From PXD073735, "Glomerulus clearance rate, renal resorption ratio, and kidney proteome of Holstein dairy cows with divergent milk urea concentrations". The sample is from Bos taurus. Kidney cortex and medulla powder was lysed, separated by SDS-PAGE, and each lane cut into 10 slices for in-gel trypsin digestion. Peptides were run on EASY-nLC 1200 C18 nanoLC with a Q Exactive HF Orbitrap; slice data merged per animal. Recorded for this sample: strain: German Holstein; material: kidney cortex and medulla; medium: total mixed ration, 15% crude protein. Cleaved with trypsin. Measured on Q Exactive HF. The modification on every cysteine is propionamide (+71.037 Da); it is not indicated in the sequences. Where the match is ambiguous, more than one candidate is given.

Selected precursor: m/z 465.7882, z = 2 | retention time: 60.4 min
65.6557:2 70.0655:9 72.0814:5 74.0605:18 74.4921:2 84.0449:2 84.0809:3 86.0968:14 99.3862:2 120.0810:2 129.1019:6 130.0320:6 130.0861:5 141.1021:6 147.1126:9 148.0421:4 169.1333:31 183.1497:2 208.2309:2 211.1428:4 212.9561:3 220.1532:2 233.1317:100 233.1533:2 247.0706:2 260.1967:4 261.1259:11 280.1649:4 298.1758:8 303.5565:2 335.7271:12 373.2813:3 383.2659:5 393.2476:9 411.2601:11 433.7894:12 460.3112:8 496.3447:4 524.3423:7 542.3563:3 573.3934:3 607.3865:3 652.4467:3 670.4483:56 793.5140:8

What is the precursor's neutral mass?
Evaluating 2 × (m/z − 1.00728) gives 929.562 Da.

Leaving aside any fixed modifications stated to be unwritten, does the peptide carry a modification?
Yes: oxidation on M1.

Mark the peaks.
70.0655 is immonium P, 84.0809 is immonium K-NH3, 86.0968 is immonium L/I, 129.1019 is y1-H2O, 130.0861 is y1-NH3, 147.1126 is y1, 183.1497 is int(LP-CO), 211.1428 is int(LP), 233.1317 is a2, 260.1967 is y2, 261.1259 is b2, 280.1649 is int(PLS-H2O), 298.1758 is int(PLS), 335.7271 is y6++, 373.2813 is y3, 383.2659 is y7-H2O++, 411.2601 is int(LPLS), 433.7894 is prec-CH4SO++, 460.3112 is y4, 524.3423 is int(PLSLL), 573.3934 is y5, 670.4483 is y6

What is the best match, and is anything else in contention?
M[Oxidation]LPLSLLK (99%)

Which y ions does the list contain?
y1, y2, y3, y4, y5 and y6.